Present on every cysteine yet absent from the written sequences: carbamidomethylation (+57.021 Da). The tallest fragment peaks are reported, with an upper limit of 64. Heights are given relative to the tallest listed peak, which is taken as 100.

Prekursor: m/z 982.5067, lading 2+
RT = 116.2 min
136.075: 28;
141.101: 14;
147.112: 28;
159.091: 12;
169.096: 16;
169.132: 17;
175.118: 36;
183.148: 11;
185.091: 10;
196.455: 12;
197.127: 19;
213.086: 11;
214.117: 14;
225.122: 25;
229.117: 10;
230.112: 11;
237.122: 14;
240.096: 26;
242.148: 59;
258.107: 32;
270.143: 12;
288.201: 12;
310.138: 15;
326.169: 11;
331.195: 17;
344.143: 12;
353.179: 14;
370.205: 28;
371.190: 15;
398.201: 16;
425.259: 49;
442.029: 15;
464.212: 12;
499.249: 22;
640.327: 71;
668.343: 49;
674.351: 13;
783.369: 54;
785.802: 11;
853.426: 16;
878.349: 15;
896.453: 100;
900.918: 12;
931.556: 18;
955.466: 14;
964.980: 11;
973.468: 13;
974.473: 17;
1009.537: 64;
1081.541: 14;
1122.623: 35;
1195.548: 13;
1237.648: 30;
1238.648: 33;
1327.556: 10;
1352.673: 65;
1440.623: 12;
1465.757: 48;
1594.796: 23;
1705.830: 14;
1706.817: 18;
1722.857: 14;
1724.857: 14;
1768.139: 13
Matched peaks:
175.118  y1 +R
288.201  y2 +L
425.259  y3 +H
668.343  y5 +QD
783.369  y6 +D
896.453  y7 +L
1009.537  y8 +I
1122.623  y9 +L
1237.648  y10 +D
1352.673  y11 +D
1465.757  y12 +L
1594.796  y13 +E
1722.857  y14 +Q
242.148  b2 +LQ
370.205  b3 +Q
499.249  b4 +E
955.466  b8
1705.830  y14-NH3
853.426  y14-NH3^2+
225.122  b2-NH3
353.179  b3-NH3
229.117  int(LD)
230.112  int(QE-CO)
240.096  int(QE-H2O)
258.107  int(QE)
344.143  int(LDD)
371.190  int(QEL)
1238.648  y10 isotope
Suggested sequence: LQQELDDLILDQDHLR
Probability: 0.99
Theoretical neutral mass: 1963.0011 Da
Precursor error: -1.1 ppm
Share of listed intensity explained: 61%
Backbone bonds with an ion: 13 of 15
Protein: Myosin-9 (MYH9, A0A671YDP7)
Organism: Sparus aurata
Precursor neutral mass: 1962.999 Da
Stretches of unproven order: L1-Q2, Q12-D13

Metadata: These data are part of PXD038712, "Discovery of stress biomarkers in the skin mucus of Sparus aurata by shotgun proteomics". Derived from Sparus aurata. Sample conditions: material: skin mucus; treatment: hypoxia. The peptides result from digestion with trypsin. Analysis was carried out on Q Exactive.